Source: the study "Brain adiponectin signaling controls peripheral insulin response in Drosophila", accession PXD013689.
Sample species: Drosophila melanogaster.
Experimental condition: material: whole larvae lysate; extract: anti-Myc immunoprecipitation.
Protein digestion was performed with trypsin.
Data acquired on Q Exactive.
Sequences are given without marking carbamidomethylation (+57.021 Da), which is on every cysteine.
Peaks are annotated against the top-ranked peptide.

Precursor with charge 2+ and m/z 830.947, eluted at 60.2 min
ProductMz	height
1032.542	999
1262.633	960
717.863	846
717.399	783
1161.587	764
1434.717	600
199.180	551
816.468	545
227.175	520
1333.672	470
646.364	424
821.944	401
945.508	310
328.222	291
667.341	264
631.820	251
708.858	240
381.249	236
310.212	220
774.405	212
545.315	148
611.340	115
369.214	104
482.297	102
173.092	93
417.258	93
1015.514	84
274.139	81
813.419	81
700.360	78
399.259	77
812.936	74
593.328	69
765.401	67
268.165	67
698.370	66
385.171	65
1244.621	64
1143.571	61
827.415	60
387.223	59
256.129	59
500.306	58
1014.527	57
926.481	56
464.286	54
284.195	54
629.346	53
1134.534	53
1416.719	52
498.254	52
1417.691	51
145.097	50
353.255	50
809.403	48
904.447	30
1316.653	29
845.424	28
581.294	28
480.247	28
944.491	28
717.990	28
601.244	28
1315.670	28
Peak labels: y3 +NRK (417.26), y4 +Q (545.32), y5 +T (646.36), y6 +A (717.40), y7 +V (816.47), y8 +E (945.51), y9 +S (1032.54), y10 +E (1161.59), y10++ (581.29), y11 +T (1262.63), y11++ (631.82), y12 +A (1333.67), y12++ (667.34), y13 +T (1434.72), y13++ (717.86), y14++ +L (774.41), b2 +LL (227.18), b3 +T (328.22), b4 +A (399.26), b5 +T (500.31), b6 +E (629.35), b8 +SE (845.42), b9 +V (944.49), y9-H2O (1014.53), y10-H2O (1143.57), y12-H2O (1315.67), y12-NH3 (1316.65), y13-NH3 (1417.69), y13-H2O++ (708.86), y14-H2O++ (765.40), b3-H2O (310.21), b4-H2O (381.25), b5-H2O (482.30), b6-H2O (611.34), b7-H2O (698.37), b8-H2O (827.42), b9-H2O (926.48), a2 (199.18), precursor-H2O++ (821.94), int. TA-CO (145.10), int. TA (173.09), int. TAT-H2O (256.13), int. TAT (274.14), int. LTAT (387.22)
Top candidate: LLTATESEVATQNRK, probability 0.99
Modifications: none
Chemical formula: C69H121N21O26
Monoisotopic mass: 1659.8792 Da
Intensity explained: 91%
Backbone bonds with an ion: 12 of 14
Protein's organism: Drosophila melanogaster